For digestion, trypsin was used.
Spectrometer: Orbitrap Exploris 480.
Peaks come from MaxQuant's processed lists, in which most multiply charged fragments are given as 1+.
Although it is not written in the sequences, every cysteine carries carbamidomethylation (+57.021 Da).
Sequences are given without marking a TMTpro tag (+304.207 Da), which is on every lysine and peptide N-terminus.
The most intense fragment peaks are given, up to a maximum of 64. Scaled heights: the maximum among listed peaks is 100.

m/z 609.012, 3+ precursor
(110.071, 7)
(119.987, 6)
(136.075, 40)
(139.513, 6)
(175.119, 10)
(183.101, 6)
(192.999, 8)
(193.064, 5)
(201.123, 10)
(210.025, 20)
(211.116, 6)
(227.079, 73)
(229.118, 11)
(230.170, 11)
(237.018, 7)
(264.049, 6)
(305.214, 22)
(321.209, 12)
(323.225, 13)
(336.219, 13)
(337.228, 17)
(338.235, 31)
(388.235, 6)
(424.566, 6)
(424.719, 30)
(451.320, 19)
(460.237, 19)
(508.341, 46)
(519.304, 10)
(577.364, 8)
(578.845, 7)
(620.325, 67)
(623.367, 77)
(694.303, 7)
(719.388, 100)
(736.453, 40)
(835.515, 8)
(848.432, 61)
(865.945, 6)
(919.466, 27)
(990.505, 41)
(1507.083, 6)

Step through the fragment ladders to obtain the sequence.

Precursor m/z = 609.012, charge = 3+, neutral mass = 1824.014 Da.

y ions: C-terminus first, starting mass water plus a proton (19.018):
y1 451.320: +432.302 = K(+304.21)
y2 508.341: +57.021 = G
y3 623.367: +115.026 = D
y4 736.453: +113.086 = L/I
y5 835.515: +99.062 = V
From the last y ion to the whole peptide (MH+): 989.51 = an open gap

The b-ion series, read from the N-terminus, with a start of 1.007 (one proton):
b 620.325: +619.318 = a mass that would fit E + W, after taking off the terminal +304.21
b 719.388: +99.063 = V
b 848.432: +129.044 = E
b 919.466: +71.034 = A
b 990.505: +71.039 = A

From these steps alone: {619.318}VEAAVLDGK. Leu and Ile weigh the same, so both are written L.

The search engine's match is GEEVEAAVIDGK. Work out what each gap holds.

619.318 Da is [TMTpro]-GEE, whose residues add up to 619.314.
Total: 1824.013 Da calculated, 1824.014 Da from the precursor.

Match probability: 0.99
Fragment ions: 201.123 (internal EV-CO), 229.118 (internal EV), 305.214 (tag ion), 451.320 (y1), 508.341 (y2), 620.325 (b3), 623.367 (y3), 719.388 (b4), 736.453 (y4), 835.515 (y5), 848.432 (b5), 919.466 (b6), 990.505 (b7)